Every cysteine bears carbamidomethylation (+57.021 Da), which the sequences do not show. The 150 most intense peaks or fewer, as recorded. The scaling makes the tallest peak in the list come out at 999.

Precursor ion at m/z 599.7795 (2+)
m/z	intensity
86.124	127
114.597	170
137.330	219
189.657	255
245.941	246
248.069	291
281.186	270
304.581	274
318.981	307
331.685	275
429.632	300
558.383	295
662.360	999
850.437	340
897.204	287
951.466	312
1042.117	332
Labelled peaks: 248.069 b2, 331.685 y6++, 662.360 y6, 850.437 y8
Peptide call: CSTSTPGVYAR
Probability correct: 0.80
Measured neutral mass: 1197.544 Da

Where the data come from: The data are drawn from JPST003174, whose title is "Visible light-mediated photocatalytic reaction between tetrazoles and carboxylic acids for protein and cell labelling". Proteins were proteolysed with trypsin. Which fragmentation method? HCD.